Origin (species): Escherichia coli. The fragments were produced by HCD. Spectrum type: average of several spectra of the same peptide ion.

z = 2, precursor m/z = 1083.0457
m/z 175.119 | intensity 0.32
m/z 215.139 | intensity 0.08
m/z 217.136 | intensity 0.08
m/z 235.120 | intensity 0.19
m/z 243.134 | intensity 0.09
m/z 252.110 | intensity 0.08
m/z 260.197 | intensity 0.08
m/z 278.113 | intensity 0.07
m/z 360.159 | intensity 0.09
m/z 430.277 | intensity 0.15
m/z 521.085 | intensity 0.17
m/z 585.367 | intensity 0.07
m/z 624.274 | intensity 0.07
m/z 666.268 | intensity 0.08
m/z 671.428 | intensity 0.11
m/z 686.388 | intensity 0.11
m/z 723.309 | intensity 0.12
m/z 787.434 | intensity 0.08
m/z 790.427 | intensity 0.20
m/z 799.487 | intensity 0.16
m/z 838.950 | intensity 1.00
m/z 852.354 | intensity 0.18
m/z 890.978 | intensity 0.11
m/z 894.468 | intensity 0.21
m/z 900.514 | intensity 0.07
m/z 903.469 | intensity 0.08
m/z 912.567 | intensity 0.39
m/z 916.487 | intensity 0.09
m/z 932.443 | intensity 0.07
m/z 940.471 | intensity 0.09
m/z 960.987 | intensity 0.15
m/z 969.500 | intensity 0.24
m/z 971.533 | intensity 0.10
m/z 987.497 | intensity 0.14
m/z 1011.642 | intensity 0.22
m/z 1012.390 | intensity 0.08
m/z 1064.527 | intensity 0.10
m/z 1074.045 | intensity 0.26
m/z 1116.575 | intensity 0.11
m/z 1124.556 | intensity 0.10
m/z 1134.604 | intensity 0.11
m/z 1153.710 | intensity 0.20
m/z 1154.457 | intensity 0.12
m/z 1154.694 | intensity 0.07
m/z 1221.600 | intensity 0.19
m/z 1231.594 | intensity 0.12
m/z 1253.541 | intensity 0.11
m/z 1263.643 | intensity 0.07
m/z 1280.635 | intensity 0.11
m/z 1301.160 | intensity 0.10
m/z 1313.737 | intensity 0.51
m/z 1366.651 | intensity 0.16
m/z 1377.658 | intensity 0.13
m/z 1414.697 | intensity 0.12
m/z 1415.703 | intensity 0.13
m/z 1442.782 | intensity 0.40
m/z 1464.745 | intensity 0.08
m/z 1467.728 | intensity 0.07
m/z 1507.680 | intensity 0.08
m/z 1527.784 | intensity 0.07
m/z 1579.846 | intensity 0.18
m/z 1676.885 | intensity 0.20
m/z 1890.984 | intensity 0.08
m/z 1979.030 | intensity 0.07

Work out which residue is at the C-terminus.
Arginine [R].

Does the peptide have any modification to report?
Yes. Modification(s): carbamidomethylation on C8.

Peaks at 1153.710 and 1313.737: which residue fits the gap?
Delta = 160.027; match: cysteine (C) with carbamidomethylation (residue mass 160.031).

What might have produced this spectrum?
MLDEPHEC(cam)AAVLQQIAAIR (confident, 99%)

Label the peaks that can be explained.
175.12 y1; 430.28 y4; 671.43 y6; 799.49 y7; 912.57 y8; 1011.64 y9; 1153.71 y11; 1313.74 y12; 1442.78 y13; 1579.85 y14; 790.43 y14^2+; 1676.89 y15; 838.95 y15^2+; 903.47 y16^2+; 960.99 y17^2+; 360.16 b3; 723.31 b6; 852.35 b7; 1012.39 b8; 1154.46 b10; 1253.54 b11; 894.47 y16-18^2+; 987.50 b18-17^2+; 217.14 a2; 1074.05 precursor-18^2+; 235.12 int(PH); 666.27 int(PHEC(cam)AA)

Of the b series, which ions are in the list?
b3, b6, b7, b8, b10 and b11.

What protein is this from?
Transcriptional repressor RcnR (rcnR, P64530), residues 28 to 46.

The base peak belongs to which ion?
m/z 838.950: y15^2+, the last 15 residues (PHECAAVLQQIAAIR), charge 2+.